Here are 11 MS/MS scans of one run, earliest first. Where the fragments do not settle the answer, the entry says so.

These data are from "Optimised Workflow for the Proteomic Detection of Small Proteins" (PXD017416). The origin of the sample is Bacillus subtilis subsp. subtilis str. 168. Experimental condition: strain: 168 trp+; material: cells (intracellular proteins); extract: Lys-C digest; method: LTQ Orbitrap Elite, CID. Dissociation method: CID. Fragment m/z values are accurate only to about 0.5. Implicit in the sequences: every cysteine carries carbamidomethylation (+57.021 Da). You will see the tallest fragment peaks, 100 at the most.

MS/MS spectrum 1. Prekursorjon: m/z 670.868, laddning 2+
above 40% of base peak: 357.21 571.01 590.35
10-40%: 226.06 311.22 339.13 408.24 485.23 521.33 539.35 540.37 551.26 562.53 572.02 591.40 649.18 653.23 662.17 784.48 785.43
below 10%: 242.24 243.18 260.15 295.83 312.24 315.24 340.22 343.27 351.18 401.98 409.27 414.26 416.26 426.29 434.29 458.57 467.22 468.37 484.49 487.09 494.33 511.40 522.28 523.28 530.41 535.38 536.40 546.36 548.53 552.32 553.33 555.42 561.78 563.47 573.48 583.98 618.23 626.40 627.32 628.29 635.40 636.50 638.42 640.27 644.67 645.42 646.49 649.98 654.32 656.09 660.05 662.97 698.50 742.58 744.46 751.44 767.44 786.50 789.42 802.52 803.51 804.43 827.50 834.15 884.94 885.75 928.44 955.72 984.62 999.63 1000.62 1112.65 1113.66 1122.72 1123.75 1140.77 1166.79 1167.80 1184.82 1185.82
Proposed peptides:
1) SLPAGIPDGTTRR: secure, 99%
Theoretical neutral mass: 1339.7208 Da; From protein: Repressor Rok (rok, O34857); Position in protein: 94-106; Cleavage: one end was not made by the enzyme
Assigned peaks:
351.18	b4-18
401.98	y7^2
408.24	b5-18
409.27	b5-18 M+1
414.26	y3-18
426.29	b5
521.33	b6-18
522.28	b6-18 M+1
539.35	b6
571.01	y11^2
590.35	y5
591.40	y5 M+1
636.50	b7
662.17	precursor-18^2
751.44	b8
784.48	y7-18
785.43	y7-17
786.50	y7-17 M+1
802.52	y7

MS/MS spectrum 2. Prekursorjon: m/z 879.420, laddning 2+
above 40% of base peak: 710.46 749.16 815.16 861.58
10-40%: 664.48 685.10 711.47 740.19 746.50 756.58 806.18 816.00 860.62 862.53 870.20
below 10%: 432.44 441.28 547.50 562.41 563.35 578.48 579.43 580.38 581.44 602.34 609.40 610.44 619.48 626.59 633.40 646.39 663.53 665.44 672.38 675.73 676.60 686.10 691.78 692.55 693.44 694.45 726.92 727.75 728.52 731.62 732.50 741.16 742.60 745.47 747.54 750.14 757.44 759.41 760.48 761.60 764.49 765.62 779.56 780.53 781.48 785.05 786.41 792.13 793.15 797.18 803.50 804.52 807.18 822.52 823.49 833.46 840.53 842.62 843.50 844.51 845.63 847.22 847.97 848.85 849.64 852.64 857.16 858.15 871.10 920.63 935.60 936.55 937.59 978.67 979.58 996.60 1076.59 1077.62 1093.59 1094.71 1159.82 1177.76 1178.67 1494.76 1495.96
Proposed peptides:
1) MEYRIERDTMGEVK picked at isotope +1: secure, 99%
Theoretical neutral mass: 1755.8284 Da; From protein: Fumarate hydratase class II (fumC, P07343); Position in protein: 1-14
Assigned peaks:
562.41	b4-18
580.38	b4
581.44	b4 M+1
664.48	y6
693.44	b5
694.45	b5 M+1
740.19	y12-18^2
749.16	y12^2
756.58	b12^2
779.56	y7
780.53	y7 M+1
806.18	b13^2
822.52	b6
823.49	b6 M+1
870.20	precursor-18^2
935.60	y8
936.55	y8 M+1
978.67	b7
979.58	b7 M+1
1076.59	b8-17
1077.62	b8-17 M+1
1093.59	b8
1094.71	b8 M+1
1494.76	b12-17

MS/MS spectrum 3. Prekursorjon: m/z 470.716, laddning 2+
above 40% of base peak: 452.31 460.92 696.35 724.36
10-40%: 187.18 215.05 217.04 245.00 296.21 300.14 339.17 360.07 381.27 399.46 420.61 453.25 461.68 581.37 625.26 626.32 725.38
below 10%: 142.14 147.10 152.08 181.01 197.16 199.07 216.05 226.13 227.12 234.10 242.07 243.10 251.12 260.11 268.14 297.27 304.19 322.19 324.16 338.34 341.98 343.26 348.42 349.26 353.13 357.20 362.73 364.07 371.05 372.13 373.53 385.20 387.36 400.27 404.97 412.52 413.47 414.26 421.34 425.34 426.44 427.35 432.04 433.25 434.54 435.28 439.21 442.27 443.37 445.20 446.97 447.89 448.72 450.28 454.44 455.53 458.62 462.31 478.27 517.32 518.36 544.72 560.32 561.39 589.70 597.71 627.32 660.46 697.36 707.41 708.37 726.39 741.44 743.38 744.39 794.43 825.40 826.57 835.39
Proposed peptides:
1) DEDISFSK: secure, 98%
Theoretical neutral mass: 939.4185 Da; From protein: Homoserine dehydrogenase (hom, P19582); Position in protein: 233-240; Cleavage: one end was not made by the enzyme
Assigned peaks:
147.10	y1
217.04	a2
227.12	b2-18
234.10	y2
245.00	b2
360.07	b3
381.27	y3
581.37	y5
696.35	y6
697.36	y6 M+1
825.40	y7

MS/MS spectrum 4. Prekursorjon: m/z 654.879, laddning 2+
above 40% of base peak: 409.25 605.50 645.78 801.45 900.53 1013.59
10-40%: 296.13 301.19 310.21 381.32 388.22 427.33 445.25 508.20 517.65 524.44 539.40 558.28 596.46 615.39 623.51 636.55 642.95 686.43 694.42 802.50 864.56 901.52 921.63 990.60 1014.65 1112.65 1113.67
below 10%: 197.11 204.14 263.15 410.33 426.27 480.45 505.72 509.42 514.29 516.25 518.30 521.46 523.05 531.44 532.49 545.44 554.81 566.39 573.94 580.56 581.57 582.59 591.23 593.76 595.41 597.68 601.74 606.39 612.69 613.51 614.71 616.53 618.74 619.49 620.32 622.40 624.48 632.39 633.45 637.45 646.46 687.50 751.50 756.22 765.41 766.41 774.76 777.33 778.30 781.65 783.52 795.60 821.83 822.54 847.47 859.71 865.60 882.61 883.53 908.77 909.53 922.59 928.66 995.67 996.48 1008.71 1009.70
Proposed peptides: none found

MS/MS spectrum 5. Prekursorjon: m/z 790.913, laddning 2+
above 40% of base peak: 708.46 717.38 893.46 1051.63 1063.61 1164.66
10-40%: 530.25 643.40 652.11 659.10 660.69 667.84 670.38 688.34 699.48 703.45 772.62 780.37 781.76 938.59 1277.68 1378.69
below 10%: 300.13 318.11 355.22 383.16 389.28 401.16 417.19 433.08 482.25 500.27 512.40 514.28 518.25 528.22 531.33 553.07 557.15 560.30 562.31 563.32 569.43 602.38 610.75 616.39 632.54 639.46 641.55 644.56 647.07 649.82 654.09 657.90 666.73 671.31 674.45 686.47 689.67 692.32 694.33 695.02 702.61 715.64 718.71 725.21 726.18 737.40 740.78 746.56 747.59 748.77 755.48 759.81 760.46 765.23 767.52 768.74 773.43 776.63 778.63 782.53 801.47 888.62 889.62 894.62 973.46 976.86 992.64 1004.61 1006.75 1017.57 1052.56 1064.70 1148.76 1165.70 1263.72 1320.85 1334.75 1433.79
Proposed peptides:
1) TTDVTGIIHLPEGVE: secure, 99%
Theoretical neutral mass: 1579.8094 Da; From protein: Elongation factor Tu (tuf, P33166); Position in protein: 337-351; Cleavage: one end was not made by the enzyme
Assigned peaks:
300.13	b3-18
318.11	b3
389.28	a4
417.19	b4
500.27	b5-18
518.25	b5
530.25	y5
531.33	y5 M+1
643.40	y6
644.56	y6 M+1
667.84	b13^2
670.38	b7-18
671.31	b7-18 M+1
688.34	b7
717.38	b14^2
780.37	y7
781.76	precursor-18^2
801.47	b8
893.46	y8
894.62	y8 M+1
938.59	b9
1051.63	b10
1052.56	b10 M+1
1063.61	y10
1064.70	y10 M+1
1148.76	b11
1164.66	y11
1165.70	y11 M+1
1263.72	y12
1277.68	b12
1334.75	b13
1378.69	y13
1433.79	b14

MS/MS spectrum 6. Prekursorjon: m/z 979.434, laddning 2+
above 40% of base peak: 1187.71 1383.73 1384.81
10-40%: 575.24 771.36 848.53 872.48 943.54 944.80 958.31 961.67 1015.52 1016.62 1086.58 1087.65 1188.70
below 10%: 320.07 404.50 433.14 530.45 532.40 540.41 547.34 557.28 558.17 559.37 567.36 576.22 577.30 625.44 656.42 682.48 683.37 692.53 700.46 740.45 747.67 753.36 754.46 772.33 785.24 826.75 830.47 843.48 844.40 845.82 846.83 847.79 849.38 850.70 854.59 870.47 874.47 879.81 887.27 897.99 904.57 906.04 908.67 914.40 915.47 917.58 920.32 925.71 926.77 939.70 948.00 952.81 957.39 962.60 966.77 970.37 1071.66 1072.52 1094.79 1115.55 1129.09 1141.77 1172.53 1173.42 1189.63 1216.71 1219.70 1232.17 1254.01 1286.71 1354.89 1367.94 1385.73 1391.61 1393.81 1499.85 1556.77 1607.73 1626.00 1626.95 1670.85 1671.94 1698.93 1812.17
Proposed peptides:
1) WTN(+0.98)GDPVTAGDFEYAWK: probable, 85%
2) other: outside chance, 15%
Theoretical neutral mass: 1956.8530 Da; From protein: Dipeptide-binding protein DppE (dppE, P26906); Position in protein: 114-130
Assigned peaks:
547.34	a5
557.28	b5-18
558.17	b5-17
567.36	y4
575.24	b5
576.22	b5 M+1
683.37	y12-18^2
753.36	b7-18
771.36	b7
772.33	b7 M+1
843.48	y6
844.40	y6 M+1
872.48	b8
915.47	a9
943.54	b9
958.31	y7
1015.52	y8
1016.62	y8 M+1
1086.58	y9
1087.65	y9 M+1
1115.55	b11
1187.71	y10
1188.70	y10 M+1
1286.71	y11
1383.73	y12
1384.81	y12 M+1
1391.61	b13
1607.73	b15-18
1670.85	y15

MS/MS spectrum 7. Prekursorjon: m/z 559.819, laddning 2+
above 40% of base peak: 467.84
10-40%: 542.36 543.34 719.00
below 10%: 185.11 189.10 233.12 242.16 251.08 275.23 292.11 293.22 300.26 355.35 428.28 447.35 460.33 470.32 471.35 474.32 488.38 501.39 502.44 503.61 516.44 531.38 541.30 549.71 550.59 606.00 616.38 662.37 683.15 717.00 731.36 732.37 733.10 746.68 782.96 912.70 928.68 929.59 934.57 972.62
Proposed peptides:
1) ALPFMADLIK: uncertain, 55%
2) other: uncertain, 45%
Assigned peaks:
467.84	y8^2
488.38	y4
541.30	y5-18
542.36	b5-18 or y5-17
543.34	b5-17
934.57	y8

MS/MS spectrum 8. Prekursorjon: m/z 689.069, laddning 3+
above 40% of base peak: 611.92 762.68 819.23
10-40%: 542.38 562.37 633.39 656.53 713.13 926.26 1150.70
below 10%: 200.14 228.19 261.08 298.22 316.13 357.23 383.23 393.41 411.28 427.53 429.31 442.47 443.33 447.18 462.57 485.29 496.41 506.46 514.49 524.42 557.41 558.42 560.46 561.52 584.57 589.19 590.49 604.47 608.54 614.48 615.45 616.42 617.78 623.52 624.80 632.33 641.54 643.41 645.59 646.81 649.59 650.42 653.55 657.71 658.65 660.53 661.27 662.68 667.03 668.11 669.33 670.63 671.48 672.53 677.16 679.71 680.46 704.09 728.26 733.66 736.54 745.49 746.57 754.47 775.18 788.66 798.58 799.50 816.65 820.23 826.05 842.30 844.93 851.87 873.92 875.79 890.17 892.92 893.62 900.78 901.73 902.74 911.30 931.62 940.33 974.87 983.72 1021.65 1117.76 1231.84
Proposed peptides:
1) VDTLIVIPNDRILEIVDK: secure, 99%
Theoretical neutral mass: 2064.1831 Da; From protein: Cell division protein FtsZ (ftsZ, P17865); Position in protein: 158-175; Cleavage: one end was not made by the enzyme
Assigned peaks:
429.31	b4
524.42	b5-18
542.38	b5
611.92	y16-18^3
656.53	y11^2
713.13	y12^2
754.47	b7
762.68	y13^2
819.23	y14^2
875.79	y15^2
926.26	y16^2
983.72	y17^2

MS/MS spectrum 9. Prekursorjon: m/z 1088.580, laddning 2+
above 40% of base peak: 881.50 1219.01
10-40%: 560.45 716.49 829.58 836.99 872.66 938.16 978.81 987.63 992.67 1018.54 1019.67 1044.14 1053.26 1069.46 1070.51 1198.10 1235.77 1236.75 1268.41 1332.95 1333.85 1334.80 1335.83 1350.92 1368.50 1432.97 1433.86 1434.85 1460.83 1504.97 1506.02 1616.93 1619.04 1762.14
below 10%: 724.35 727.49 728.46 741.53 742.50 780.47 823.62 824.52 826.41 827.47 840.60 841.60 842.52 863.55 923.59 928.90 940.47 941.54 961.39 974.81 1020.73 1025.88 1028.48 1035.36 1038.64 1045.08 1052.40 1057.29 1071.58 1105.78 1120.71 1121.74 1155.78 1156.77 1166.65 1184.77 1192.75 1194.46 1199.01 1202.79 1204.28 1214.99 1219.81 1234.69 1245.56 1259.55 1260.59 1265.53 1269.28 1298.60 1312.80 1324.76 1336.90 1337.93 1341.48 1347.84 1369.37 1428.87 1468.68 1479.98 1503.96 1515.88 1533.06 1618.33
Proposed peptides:
1) DWIPNAEGTSLYIRPFIIA: secure, 99%
Theoretical neutral mass: 2175.1364 Da; From protein: Branched-chain-amino-acid aminotransferase 2 (ilvK, P39576); Position in protein: 126-144; Cleavage: one end was not made by the enzyme
Assigned peaks:
560.45	y5
716.49	y6
826.41	b7
829.58	y7
881.50	y16^2
938.16	y17^2
987.63	b17^2
992.67	y8
1044.14	b18^2
1071.58	b10
1105.78	y9
1166.65	b11-18
1184.77	b11
1192.75	y10
1347.84	b12
1350.92	y12
1460.83	b13
1479.98	y13
1616.93	b14
1762.14	y16

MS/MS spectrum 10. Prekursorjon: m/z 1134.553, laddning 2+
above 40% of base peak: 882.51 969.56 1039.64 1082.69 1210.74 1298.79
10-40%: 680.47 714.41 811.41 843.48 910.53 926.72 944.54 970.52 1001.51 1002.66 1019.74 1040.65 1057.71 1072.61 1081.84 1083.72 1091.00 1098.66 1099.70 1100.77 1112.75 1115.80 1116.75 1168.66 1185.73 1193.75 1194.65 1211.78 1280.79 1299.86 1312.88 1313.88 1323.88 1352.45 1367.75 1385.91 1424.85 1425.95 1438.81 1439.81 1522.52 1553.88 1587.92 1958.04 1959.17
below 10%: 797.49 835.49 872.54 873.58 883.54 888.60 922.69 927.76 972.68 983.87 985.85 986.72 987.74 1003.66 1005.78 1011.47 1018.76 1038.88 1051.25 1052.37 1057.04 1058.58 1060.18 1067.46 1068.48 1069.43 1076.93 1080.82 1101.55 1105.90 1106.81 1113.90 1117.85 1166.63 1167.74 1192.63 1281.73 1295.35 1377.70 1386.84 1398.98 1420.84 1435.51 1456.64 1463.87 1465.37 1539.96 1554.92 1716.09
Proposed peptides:
1) DVEQELETLQLSAMQEIYK picked at isotope +1: probable, 90%
Theoretical neutral mass: 2266.1039 Da; From protein: Uncharacterized protein YqzD (yqzD, O32022); Position in protein: 28-46
Assigned peaks:
680.47	y5
714.41	b6
811.41	y6
843.48	b7
882.51	y7
883.54	y7 M+1
944.54	b8
969.56	y8
970.52	y8 M+1
1039.64	b9-18
1040.65	b9-18 M+1
1057.71	b9
1058.58	b9 M+1
1082.69	y9
1083.72	y9 M+1
1167.74	b10-18
1168.66	b10-17
1185.73	b10
1192.63	y10-18
1193.75	y10-17
1194.65	y10-17 M+1
1210.74	y10
1211.78	y10 M+1
1280.79	b11-18
1298.79	b11
1299.86	b11 M+1
1323.88	y11
1367.75	b12-18
1385.91	b12
1386.84	b12 M+1
1424.85	y12
1425.95	y12 M+1
1438.81	b13-18
1553.88	y13
1554.92	y13 M+1
1587.92	b14
1716.09	b15
1958.04	b17
1959.17	b17 M+1

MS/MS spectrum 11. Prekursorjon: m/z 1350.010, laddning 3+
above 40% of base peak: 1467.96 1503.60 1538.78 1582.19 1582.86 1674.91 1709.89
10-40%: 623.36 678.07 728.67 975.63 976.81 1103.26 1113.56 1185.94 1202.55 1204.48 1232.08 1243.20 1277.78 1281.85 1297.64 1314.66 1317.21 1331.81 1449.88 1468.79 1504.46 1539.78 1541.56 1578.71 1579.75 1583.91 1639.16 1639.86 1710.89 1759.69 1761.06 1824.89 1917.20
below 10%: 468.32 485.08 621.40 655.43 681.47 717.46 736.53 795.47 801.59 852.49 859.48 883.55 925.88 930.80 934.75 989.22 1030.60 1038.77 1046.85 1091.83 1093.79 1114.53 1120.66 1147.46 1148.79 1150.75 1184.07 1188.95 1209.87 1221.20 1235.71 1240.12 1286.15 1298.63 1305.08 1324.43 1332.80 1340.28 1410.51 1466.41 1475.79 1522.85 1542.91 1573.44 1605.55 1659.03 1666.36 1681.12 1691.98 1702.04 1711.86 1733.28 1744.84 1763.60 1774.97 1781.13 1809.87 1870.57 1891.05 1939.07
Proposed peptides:
1) QQTKIELIASENFVSEAVM(+15.99)EAQGSVLTNKYAEGYPGK picked at isotope +2: uncertain, 50%
2) other: uncertain, 50%
Assigned peaks:
468.32	b4-18
621.40	b11^2
801.59	b14^2
1232.08	b22^2
1281.85	b35^3
1410.51	b26^2
1467.96	y27^2
1582.19	b29^2
1763.60	b32^2
1781.13	y33^2